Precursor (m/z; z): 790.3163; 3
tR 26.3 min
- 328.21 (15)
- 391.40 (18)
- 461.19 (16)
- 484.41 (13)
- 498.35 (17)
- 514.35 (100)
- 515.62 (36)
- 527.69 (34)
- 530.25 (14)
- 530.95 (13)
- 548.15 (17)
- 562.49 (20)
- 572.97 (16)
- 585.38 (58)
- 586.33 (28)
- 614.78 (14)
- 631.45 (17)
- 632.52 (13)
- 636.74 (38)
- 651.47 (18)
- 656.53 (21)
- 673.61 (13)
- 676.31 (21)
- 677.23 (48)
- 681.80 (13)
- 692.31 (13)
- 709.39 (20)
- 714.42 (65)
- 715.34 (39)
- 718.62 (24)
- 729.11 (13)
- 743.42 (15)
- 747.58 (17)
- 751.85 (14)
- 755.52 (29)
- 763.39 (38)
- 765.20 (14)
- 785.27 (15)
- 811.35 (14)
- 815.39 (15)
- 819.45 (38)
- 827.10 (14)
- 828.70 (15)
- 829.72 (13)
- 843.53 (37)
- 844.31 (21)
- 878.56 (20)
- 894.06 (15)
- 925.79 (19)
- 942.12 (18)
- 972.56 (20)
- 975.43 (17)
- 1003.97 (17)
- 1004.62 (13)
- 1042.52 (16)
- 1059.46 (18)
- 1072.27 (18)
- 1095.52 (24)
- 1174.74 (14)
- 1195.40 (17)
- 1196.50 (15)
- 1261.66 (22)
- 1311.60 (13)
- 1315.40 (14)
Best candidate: EEDSQSSSEESDSEEEAPAQAK - almost certain, 99%
Elemental formula: C91H141N25O49
Error: -1.7 ppm
Intensity explained: 42%
Protein match: Treacle protein (TCOF1, Q13428)
Position in protein: 407-428
Taxon: Homo sapiens
Stretches of unproven order: E1-S4, Q5-S6, S8-E10, P18-K22
What each peak is:
461.19,b(4)
514.35,y(5)
585.38,y(6)
586.33,y(6) M+1
631.45,y(12)(2+)
676.31,b(6)
714.42,y(7)
715.34,y(7) M+1
763.39,b(7)
819.45,b(15)-H2O(2+)
828.70,b(15)(2+)
843.53,y(8)
972.56,y(9)
1042.52,y(10)-NH3
1059.46,y(10)
1174.74,y(11)
1195.40,b(11)
1196.50,b(11) M+1
1261.66,y(12)

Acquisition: The sample analysed here came from Homo sapiens. Experimental condition: strain: HEK293 Flp-In T-REx; material: centrosome-nucleus complexes; extract: streptavidin pull-down (BioID). Digestion was done with trypsin. Fragmentation: CID; instrument: Orbitrap Fusion. Expect fragment mass errors of up to 0.5 m/z.